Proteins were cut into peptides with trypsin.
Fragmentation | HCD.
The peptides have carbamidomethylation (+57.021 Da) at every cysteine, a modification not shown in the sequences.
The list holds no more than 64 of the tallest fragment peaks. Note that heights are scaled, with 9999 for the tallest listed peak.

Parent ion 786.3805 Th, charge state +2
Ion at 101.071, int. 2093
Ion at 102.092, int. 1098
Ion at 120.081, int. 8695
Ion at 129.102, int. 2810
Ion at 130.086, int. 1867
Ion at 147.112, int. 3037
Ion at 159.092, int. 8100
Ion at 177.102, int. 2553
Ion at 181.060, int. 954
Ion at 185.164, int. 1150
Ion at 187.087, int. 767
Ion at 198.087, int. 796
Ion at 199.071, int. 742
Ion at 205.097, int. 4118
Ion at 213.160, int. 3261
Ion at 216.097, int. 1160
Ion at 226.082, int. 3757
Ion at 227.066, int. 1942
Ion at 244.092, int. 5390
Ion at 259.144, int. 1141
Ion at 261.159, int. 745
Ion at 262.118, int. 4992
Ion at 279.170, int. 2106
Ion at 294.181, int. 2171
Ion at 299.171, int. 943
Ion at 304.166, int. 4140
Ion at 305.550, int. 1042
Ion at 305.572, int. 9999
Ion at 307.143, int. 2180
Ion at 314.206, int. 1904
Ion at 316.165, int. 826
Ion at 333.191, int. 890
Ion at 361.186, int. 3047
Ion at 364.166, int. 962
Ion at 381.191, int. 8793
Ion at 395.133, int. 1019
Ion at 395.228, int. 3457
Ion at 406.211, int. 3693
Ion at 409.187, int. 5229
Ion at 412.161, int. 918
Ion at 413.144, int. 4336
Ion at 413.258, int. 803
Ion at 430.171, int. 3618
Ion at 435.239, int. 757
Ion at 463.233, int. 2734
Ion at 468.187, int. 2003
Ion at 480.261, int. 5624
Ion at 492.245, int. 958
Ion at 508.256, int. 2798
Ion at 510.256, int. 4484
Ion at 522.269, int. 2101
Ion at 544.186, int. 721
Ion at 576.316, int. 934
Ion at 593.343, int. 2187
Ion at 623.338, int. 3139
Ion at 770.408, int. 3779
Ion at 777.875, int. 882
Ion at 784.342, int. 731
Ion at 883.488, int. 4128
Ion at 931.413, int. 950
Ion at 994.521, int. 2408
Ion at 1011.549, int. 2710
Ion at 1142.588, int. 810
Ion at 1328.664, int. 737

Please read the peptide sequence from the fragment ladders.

Precursor record: m/z 786.3805 | charge 2+ | neutral mass 1570.746 Da.

Series: y; read from: C-terminus; start: water plus a proton (19.018):
y1 147.112: +128.094 = K
y2 294.181: +147.069 = F
y3 395.228: +101.047 = T
y4 510.256: +115.028 = D
y5 623.338: +113.082 = L/I
y6 770.408: +147.070 = F
y7 883.488: +113.080 = L/I
y8 1011.549: +128.061 = Q
y9 1142.588: +131.039 = M
y10 1328.664: +186.076 = W
How far from the last y ion to MH+? 243.09 = tentatively D + Q, or E + N, or G + W, order unknown

Beginning at a proton (1.007), read the b ions from the N-terminus:
b2 244.092: +243.085 = tentatively D + Q, or E + N, or G + W, order unknown
b3 430.171: +186.079 = W

From these steps alone: [243.085]WMQLFLDTFK. I and L are not distinguished.

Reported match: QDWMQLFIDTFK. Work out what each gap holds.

The gap of 243.085 is QD, calculated 243.086.
The peptide's calculated mass is 1570.749 Da.

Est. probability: 99%
Peaks accounted for: 147.112 y1 | 294.181 y2 | 395.228 y3 | 510.256 y4 | 623.338 y5 | 770.408 y6 | 883.488 y7 | 1011.549 y8 | 1142.588 y9 | 1328.664 y10 | 244.092 b2 | 430.171 b3 | 129.102 y1-H2O | 130.086 y1-NH3 | 492.245 y4-H2O | 994.521 y8-NH3 | 226.082 b2-H2O | 227.066 b2-NH3 | 412.161 b3-H2O | 413.144 b3-NH3 | 544.186 b4-NH3 | 784.342 b6-H2O | 931.413 b7-H2O | 101.071 a1 | 216.097 a2 | 261.159 int. LF | 120.081 imm. F | 159.092 imm. W